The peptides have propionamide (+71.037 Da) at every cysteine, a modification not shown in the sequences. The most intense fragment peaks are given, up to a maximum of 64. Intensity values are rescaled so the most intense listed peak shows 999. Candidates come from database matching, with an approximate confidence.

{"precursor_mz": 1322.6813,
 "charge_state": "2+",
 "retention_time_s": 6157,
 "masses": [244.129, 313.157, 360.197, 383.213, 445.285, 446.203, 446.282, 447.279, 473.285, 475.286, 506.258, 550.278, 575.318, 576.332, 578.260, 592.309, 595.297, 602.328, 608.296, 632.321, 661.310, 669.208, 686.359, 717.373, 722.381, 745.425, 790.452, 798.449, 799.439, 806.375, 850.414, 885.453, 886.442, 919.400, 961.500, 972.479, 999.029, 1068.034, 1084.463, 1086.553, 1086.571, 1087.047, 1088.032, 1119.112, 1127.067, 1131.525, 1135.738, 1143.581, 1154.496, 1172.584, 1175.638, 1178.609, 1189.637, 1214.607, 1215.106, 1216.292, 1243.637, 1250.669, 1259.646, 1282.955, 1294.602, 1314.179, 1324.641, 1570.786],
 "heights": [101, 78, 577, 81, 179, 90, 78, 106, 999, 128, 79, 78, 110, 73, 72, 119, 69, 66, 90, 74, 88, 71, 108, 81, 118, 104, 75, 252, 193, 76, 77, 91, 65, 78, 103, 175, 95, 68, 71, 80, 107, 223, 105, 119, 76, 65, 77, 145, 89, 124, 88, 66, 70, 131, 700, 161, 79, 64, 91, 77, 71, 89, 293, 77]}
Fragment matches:
y3	446.282
y4	575.318
y5	722.381
y6	885.453
y7	972.479
y9	1172.584
y14	1570.786
y19(2+)	1086.553
b3	360.197
b4	473.285
b7	798.449
b8	961.500
b11	1259.646
a4	445.285
p-NH3(2+)	1314.179
Top hit: IM(ox)VIPDLYLNAGGVTVSYFEWLK
Confidence: 0.90
Molecular formula: C126H190N26O34S | Calculated monoisotopic mass: 2643.3658 Da | Share of listed intensity explained: 37% | Bonds covered: 12 of 22 | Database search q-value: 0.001 | Protein match: Glutamate dehydrogenase 1, mitochondrial (GLUD1, P00367) | Taxon: Homo sapiens | Measured neutral mass: 2643.348 Da | Cleavage: one end was not made by the enzyme | Residues the ladder does not order: I1-V3, P5-L7, N10-A11, G12-V14, T15-V16, W21-K23

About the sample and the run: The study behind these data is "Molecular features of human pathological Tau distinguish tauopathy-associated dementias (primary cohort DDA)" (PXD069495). This one is from Homo sapiens. Experimental condition: material: cerebral cortex; clinical group: chronic traumatic encephalopathy; extract: sarkosyl-insoluble fraction. Enzyme used for proteolysis: trypsin. Instrument: timsTOF Pro.